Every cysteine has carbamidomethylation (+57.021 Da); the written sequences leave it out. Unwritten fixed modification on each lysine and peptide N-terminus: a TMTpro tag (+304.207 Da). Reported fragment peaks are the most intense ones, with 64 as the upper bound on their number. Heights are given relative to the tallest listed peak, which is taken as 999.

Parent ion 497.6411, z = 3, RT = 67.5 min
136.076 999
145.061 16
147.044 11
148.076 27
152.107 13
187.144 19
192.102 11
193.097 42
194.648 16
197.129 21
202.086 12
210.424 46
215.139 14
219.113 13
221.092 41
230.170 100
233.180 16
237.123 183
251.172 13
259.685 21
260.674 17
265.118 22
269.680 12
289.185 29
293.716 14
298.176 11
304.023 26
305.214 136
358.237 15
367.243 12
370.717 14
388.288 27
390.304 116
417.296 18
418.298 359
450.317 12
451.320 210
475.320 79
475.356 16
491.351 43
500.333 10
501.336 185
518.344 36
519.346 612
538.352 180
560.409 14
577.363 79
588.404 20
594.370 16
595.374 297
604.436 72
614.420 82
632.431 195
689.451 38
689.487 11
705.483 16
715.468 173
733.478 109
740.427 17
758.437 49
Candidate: LTITYGSK
How sure: very high
Modifications: only the fixed ones; Formula: C56[13C]14H117N11[15N]4O19; Theoretical neutral mass: 1489.9001 Da; Precursor error: +0.9 ppm; Intensity explained: 87%; Cleavages seen: 7 of 7; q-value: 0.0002; Protein: Fatty acid-binding protein, liver (Fabp1, P02692); Protein's organism: Rattus norvegicus; Measured neutral mass: 1489.901 Da; Residues the ladder does not order: none
Peak assignments: 136.08 [imm. Y] | 145.06 [int(GS)] | 187.14 [int(TI-CO)] | 193.10 [int(YG-CO)] | 197.13 [int(TI-H2O)] | 215.14 [int(TI)] | 221.09 [int(YG)] | 237.12 [int(TY-CO)] | 260.67 [y2-H2O++] | 265.12 [int(TY)] | 269.68 [y2++] | 289.19 [y3-H2O++] | 305.21 [tag ion] | 370.72 [y4-H2O++] | 390.30 [a1] | 418.30 [b1] | 451.32 [y1] | 491.35 [a2] | 501.34 [b2-H2O] | 519.35 [b2] | 538.35 [y2] | 577.36 [y3-H2O] | 595.37 [y3] | 604.44 [a3] | 614.42 [b3-H2O] | 632.43 [b3] | 705.48 [a4] | 715.47 [b4-H2O] | 733.48 [b4] | 740.43 [y4-H2O] | 758.44 [y4]

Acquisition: Derived from Rattus norvegicus. Sample conditions: strain: Wistar (RjHan:WI), male; material: liver; fraction: 1. Proteins were digested with trypsin. Spectra were acquired by HCD fragmentation; the instrument was Q Exactive HF.